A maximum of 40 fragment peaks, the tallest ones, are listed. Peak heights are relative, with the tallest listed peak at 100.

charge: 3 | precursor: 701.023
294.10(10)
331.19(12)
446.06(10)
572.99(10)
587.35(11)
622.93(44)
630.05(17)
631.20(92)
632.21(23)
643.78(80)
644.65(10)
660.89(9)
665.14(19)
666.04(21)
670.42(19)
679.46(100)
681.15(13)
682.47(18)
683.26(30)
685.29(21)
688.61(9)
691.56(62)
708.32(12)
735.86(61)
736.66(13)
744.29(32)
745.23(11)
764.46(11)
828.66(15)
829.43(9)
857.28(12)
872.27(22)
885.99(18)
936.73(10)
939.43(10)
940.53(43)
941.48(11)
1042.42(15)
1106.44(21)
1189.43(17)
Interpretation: ALHQMVIC(+57.02)GYALIGQDPSK
Match probability: 90%
Modifications: carbamidomethylation on C8
Calculated mass: 2100.0496 Da
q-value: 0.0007
Neutral mass: 2100.047 Da
Fragment assignments:
- 294.10: a3
- 331.19: y3
- 446.06: y4
- 587.35: b10(2+)
- 622.93: b11(2+)
- 631.20: y6
- 632.21: y6+i
- 670.42: b12-18(2+)
- 679.46: b12(2+)
- 735.86: b13(2+)
- 744.29: y7
- 745.23: y7+i
- 764.46: b14(2+)
- 828.66: b15(2+)
- 857.28: y8
- 885.99: b16(2+)

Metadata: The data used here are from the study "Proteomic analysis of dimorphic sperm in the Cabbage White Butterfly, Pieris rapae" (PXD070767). The sample was prepared from Pieris rapae rapae. Sample details: health: wild-caught adult male. Enzymatic digestion was performed using trypsin. Instrument: Orbitrap Fusion Lumos, CID. Fragment tolerance: 0.5 m/z.